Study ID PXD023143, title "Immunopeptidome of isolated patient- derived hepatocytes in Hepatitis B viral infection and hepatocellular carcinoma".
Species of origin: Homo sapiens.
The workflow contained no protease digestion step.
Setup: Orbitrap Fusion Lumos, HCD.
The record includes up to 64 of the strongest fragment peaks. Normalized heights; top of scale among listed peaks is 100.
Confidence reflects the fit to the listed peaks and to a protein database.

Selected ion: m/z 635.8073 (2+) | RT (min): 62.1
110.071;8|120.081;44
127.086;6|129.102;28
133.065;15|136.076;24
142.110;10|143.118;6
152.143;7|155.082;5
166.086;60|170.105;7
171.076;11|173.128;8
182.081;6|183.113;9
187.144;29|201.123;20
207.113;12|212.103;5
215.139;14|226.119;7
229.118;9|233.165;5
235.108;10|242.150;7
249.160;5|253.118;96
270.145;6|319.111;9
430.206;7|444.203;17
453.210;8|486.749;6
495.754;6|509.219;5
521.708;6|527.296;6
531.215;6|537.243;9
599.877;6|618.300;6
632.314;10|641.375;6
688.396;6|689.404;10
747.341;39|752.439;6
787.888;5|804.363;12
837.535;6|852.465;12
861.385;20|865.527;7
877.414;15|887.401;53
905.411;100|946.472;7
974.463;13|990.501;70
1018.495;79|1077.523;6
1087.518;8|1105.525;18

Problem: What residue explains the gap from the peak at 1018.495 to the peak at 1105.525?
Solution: A difference of 87.030 is observed; it matches serine (S), residue mass 87.032.

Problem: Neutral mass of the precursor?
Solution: 1269.600 Da, the result of (m/z minus 1.00728) times 2.

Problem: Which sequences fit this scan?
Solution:
1. AQRFEDGTISF (prob. 0.99)

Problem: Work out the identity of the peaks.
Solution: 905.411 (b8), 253.118 (y2), 1018.495 (b9), 990.501 (a9), 166.086 (y1), 887.401 (b8-H2O), 120.081 (imm. F), 747.341 (b6), 187.144 (TI-CO internal), 201.123 (IS internal), 1105.525 (b10), 444.203 (b8-H2O^2+), 877.414 (a8), 215.139 (TI internal), 804.363 (b7), 235.108 (y2-H2O), 632.314 (b5), 183.113 (IS-H2O internal), 173.128 (IS-CO internal), 1087.518 (b10-H2O), 453.210 (b8^2+)

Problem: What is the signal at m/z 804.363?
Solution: The annotation at m/z 804.363 is b7, which stands for the first 7 residues (AQRFEDG), charge 1+.

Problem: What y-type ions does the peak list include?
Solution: y1 and y2.

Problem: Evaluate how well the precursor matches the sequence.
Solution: The expected m/z is 635.8068, making the error +0.9 ppm.

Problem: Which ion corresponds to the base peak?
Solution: The annotation at m/z 905.411 is b8, which stands for the first 8 residues (AQRFEDGT), charge 1+.